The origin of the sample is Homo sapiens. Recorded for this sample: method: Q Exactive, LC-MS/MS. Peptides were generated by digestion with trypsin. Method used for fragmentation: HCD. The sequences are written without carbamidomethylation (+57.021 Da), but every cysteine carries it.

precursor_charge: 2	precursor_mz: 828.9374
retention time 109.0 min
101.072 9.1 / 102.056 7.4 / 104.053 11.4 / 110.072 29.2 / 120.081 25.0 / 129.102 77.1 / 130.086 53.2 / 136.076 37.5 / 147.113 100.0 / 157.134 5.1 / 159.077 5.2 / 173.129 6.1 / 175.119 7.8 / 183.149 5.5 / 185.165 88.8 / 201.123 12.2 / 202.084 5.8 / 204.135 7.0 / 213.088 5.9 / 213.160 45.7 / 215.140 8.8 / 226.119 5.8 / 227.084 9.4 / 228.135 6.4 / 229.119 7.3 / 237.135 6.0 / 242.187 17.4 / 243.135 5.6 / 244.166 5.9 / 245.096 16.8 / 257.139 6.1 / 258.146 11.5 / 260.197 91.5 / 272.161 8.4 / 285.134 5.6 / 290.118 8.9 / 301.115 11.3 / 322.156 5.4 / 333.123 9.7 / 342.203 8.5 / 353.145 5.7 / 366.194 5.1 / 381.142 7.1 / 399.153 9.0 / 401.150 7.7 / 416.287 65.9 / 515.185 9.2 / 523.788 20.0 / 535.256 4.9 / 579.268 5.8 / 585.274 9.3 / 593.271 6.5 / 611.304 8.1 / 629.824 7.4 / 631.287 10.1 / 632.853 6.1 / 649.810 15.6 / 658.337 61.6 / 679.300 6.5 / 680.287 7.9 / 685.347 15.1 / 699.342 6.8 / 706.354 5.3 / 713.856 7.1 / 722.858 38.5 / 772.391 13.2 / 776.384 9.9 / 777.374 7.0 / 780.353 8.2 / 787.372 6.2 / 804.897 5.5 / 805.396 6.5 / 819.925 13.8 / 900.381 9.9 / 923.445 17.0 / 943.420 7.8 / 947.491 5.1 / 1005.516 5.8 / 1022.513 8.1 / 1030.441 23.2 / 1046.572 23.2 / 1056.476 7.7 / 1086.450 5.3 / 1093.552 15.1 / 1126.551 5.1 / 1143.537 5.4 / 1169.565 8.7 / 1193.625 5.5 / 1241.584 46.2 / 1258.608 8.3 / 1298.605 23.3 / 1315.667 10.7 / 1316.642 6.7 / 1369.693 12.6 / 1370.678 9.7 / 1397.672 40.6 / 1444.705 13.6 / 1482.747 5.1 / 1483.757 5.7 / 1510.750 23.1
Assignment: LVEGPDVREMN(+0.98)GVLK
Confidence: near certain, 99%
Modified residues: deamidation on N11 | Calculated monoisotopic mass: 1655.8553 Da | Share of listed intensity explained: 62% | Source protein: Malonyl-CoA decarboxylase, mitochondrial (MLYCD, O95822) | Protein positions: 169-183 | Species: Homo sapiens | Measured neutral mass: 1655.860 Da | Order taken from the database: P5-D6, R8-M10
Assigned peaks: 102.056 = imm. E; 104.053 = imm. M; 129.102 = y1-H2O; 130.086 = y1-NH3; 147.113 = y1; 185.165 = a2; 201.123 = int(VE-CO); 213.088 = int(PD); 213.160 = b2; 229.119 = int(VE); 242.187 = y2-H2O; 260.197 = y2; 342.203 = b3; 399.153 = int(EGPD); 416.287 = y4; 523.788 = y9^2+; 611.304 = b6; 629.824 = y11^2+; 649.810 = b12^2+; 658.337 = y12^2+; 699.342 = b13^2+; 713.856 = y13-H2O^2+; 722.858 = y13^2+; 772.391 = y14^2+; 819.925 = prec-H2O^2+; 947.491 = y8; 1046.572 = y9; 1126.551 = b10; 1241.584 = b11; 1298.605 = b12; 1315.667 = y12; 1397.672 = b13; 1444.705 = y13; 1510.750 = b14